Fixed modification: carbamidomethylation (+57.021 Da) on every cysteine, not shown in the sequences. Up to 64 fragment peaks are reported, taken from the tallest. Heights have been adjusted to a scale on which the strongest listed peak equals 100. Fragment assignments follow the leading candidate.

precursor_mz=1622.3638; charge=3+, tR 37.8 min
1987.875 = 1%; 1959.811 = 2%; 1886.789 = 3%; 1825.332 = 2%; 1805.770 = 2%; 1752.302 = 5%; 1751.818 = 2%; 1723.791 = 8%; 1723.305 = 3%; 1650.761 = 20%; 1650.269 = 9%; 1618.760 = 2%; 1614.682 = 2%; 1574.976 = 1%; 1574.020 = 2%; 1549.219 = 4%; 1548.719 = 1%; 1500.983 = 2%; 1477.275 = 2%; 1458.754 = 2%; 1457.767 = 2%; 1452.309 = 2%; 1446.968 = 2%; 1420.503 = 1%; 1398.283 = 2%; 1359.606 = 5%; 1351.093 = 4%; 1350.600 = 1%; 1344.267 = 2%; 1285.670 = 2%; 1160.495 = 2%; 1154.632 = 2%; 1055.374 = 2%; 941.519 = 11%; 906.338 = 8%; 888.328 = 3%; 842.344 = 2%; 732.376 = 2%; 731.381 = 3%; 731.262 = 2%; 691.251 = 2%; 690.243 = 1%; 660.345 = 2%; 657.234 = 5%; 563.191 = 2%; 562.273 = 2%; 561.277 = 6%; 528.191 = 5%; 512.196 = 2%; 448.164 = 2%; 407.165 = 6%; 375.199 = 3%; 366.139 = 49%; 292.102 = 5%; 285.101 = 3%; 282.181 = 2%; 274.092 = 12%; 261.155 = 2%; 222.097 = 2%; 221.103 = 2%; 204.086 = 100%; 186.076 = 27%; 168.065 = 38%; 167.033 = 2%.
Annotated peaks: 261.155 y3+ +GGK; 375.199 y4+ +N; 561.277 y5+ +W; 660.345 y6+ +V; 731.381 y7+ +A; 941.519 y9+ +PI; 1154.632 y11+ +NV; 1285.670 y12+ +M; 1457.767 y14+ +TA; 285.101 b2+ +M(ox)H; 448.164 b3+ +Y; 563.191 b4+ +D; 691.251 b5+ +Q; 906.338 b7+ +SQ; 221.103 b2-CH4SO+; 842.344 b7-CH4SO+; 888.328 b7-H2O+; 168.065 HexNAc-2H2O; 186.076 HexNAc-H2O; 204.086 HexNAc; 366.139 HexHexNAc; 512.196 HexHexNAcFuc; 528.191 Hex2HexNAc; 1548.719 Y0++; 1650.269 Y1++; 282.181 int PIA; 1549.219 Y0++ isotope; 1650.761 Y1++ isotope
Top hit: M(ox)HYDQSQPPYYNVTAMNVPIAVWNGGK, glycosylated (about 1769 Da of glycan, composition uncertain) (90%)

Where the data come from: Digestion was done with trypsin. The experiment used HCD for fragmentation.